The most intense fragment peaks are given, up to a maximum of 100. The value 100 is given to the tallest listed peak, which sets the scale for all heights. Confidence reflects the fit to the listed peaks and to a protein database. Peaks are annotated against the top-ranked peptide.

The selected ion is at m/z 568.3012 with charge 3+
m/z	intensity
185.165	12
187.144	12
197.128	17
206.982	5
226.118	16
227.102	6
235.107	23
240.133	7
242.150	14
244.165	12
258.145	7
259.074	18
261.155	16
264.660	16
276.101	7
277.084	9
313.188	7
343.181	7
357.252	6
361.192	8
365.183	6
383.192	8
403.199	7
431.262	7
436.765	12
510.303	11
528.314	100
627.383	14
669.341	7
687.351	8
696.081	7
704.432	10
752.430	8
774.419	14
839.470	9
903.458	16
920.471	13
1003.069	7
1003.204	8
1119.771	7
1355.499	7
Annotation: [(261.155, "y2"), (431.262, "y4"), (528.314, "y5"), (264.660, "y5^2"), (627.383, "y6"), (774.419, "y7"), (903.458, "y8"), (276.101, "b3"), (687.351, "b7"), (669.341, "b7-H2O"), (197.128, "internal-VP"), (240.133, "internal-GSI-H2O"), (242.150, "internal-IQ"), (258.145, "internal-GSI"), (259.074, "internal-EM[+15.9949]-H2O"), (277.084, "internal-EM[+15.9949]")]
Best match: MGSIQGLIEM[+15.9949]VPGLNK
Certainty: 99%
Mods: oxidation on M10
Molecular formula: C73H127N19O23S2
Calculated mass: 1701.8794 Da
Error: +1.4 ppm
Share of listed intensity explained: 54%
Bonds covered: 8 of 15
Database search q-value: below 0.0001

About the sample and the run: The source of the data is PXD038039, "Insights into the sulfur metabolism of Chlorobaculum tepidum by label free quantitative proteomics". Species of origin: Chlorobaculum tepidum TLS. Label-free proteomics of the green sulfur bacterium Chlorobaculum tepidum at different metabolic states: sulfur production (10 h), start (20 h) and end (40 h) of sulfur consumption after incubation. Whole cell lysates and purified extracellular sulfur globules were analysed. Sample details: material: whole cell lysate; time: 20 hours post incubation. The digestion used trypsin. Peptide fragmentation: HCD.